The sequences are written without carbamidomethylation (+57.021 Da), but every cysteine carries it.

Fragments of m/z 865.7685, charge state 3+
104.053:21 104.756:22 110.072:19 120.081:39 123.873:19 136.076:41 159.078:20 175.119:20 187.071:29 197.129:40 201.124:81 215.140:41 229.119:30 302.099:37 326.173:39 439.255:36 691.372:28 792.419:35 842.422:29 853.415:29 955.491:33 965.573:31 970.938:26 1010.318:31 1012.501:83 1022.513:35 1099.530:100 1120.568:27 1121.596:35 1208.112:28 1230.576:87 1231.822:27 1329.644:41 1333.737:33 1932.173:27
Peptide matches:
* DADPVEILASALAVMSGYTSNITTR, probability 0.90
PTMs: none
Monoisotopic mass: 2594.2898 Da
Backbone bonds with an ion: 10 of 24
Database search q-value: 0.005
Observed mass: 2594.284 Da
Marked peaks:
immonium M 104.05
immonium Y 136.08
a_2 159.08
y_1 175.12
b_2 187.07
int. PV 197.13
int. VE-CO 201.12
int. IT 215.14
int. VE 229.12
b_3 302.10
int. PVE 326.17
int. PVEI 439.26
y_6 691.37
y_7 792.42
y_8 955.49
y_9 1012.50
y_10 1099.53
y_11 1230.58
y_12 1329.64

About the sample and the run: Sample details: organism: Blastocrithidia nonstop; strain: p57; material: cells; extract: tryptic peptides (FASP). Digested with trypsin. Instrument = LTQ Orbitrap Elite; fragmentation = HCD.